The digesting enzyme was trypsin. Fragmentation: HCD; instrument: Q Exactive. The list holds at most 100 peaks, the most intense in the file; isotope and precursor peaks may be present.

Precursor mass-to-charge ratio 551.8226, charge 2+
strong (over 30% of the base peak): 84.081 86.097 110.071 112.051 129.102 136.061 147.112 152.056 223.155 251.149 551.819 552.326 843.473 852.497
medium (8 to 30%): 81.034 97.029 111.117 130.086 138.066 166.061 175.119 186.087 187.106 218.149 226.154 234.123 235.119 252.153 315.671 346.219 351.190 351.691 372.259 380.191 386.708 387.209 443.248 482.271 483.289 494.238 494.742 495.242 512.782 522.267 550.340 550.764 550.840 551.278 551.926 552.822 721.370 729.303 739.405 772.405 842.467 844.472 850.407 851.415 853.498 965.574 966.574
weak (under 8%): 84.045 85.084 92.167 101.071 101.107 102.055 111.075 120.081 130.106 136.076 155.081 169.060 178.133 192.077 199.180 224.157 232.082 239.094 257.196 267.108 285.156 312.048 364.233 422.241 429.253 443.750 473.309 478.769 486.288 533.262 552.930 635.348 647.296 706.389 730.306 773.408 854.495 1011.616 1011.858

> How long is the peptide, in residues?
Number of residues: 10.

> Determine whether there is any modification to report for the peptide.
No.

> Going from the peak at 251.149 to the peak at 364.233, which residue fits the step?
Between the peaks lies a gap of 113.084, matching leucine or isoleucine (L/I), for which the residue mass is 113.084.

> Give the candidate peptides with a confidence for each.
HLIEHAALAK - 0.99

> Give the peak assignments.
84.045 [imm. E-H2O]; 84.081 [imm. K-NH3]; 85.084 [imm. K-NH3 13C]; 86.097 [imm. L/I]; 101.107 [imm. K]; 102.055 [imm. E]; 110.071 [imm. H]; 111.075 [imm. H 13C]; 129.102 [y1-H2O]; 130.086 [y1-NH3]; 130.106 [y1-H2O 13C]; 147.112 [y1]; 218.149 [y2]; 223.155 [a2]; 224.157 [a2 13C]; 251.149 [b2]; 252.153 [b2 13C]; 315.671 [b5++]; 346.219 [b3-H2O]; 351.190 [b6++]; 351.691 [b6++ 13C]; 364.233 [b3]; 380.191 [int IEH]; 386.708 [b7++]; 387.209 [b7++ 13C]; 443.248 [b8++]; 443.750 [b8++ 13C]; 473.309 [y5]; 478.769 [b9++]; 483.289 [y9++]; 551.819 [prec++]; 739.405 [y7]; 772.405 [b7]; 773.408 [b7 13C]; 852.497 [y8]; 853.498 [y8 13C]; 854.495 [y8 13C2]; 965.574 [y9]; 966.574 [y9 13C]